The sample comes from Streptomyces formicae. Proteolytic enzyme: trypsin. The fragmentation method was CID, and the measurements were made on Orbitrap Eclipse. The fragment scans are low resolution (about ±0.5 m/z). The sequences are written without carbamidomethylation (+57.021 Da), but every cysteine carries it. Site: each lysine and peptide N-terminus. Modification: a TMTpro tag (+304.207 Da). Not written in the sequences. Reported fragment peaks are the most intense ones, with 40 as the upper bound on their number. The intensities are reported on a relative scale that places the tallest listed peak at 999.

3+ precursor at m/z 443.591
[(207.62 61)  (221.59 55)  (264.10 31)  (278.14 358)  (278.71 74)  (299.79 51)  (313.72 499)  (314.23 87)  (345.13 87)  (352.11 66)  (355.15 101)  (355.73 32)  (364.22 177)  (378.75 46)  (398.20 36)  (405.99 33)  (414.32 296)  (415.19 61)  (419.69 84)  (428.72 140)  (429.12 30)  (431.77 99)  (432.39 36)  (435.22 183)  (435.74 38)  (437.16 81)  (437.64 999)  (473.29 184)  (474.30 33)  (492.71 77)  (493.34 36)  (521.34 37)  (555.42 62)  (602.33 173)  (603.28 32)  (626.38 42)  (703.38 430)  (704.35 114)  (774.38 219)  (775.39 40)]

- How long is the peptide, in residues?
  It has 9 residues.

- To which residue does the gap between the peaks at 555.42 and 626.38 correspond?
  Spacing 70.96 -> alanine (A), residue mass 71.04.

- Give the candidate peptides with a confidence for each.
  HLATEQGIR (high)

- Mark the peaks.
  b1++ (221.59); b2++ (278.14); b3++ (313.72); y3+ (345.13); y6++ (352.11); b4-H2O++ (355.15); b4++ (364.22); y7-H2O++ (378.75); a1+ (414.32); b5-H2O++ (419.69); b5++ (428.72); y8-H2O++ (435.22); precursor-H2O+++ (437.64); y4+ (473.29); y4+ M+1 (474.30); b6++ (492.71); b7++ (521.34); b2+ (555.42); y5+ (602.33); y5+ M+1 (603.28); b3+ (626.38); y6+ (703.38); y6+ M+1 (704.35); y7+ (774.38); y7+ M+1 (775.39)

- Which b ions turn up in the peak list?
  b1, b2, b3, b4, b5, b6 and b7.

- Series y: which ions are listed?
  y3, y4, y5, y6 and y7.